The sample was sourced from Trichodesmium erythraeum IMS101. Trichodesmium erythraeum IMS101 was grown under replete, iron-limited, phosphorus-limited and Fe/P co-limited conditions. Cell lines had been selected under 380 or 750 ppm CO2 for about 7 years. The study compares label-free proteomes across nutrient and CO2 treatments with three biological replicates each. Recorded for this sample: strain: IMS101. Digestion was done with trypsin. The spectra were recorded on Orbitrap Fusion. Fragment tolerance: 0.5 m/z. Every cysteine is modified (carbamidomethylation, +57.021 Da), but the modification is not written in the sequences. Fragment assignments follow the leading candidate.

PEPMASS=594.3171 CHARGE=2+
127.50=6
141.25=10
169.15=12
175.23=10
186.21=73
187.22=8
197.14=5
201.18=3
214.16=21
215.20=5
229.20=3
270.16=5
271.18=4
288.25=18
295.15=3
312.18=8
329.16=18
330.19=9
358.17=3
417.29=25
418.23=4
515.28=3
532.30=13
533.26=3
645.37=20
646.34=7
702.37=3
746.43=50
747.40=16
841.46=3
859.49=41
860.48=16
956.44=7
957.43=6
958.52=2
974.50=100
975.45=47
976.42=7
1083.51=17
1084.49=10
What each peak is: y1 +R 175.23 | y2 +L 288.25 | y3 +E 417.29 | y4 +D 532.30 | y5 +L 645.37 | y6 +T 746.43 | y7 +L 859.49 | y8 +D 974.50 | b2 +NV 214.16 | b3 +D 329.16 | y2-18 270.16 | y7-18 841.46 | y8-18 956.44 | b2-17 197.14 | b3-17 312.18 | a2 186.21 | y3 13C 418.23 | y4 13C 533.26 | y5 13C 646.34 | y6 13C 747.40 | y7 13C 860.48 | y8 13C 975.45
Match: NVDLTLDELR (99%)
PTMs: none
Molecular formula: C50H86N14O19
Monoisotopic mass: 1186.6194 Da
Explained intensity: 82%
Backbone bonds with an ion: 8 of 9
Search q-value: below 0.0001
Protein match: Peptidase-like (Tery_1892, Q114C6)
Protein's organism: Trichodesmium erythraeum
Order not shown by the fragments: N1-V2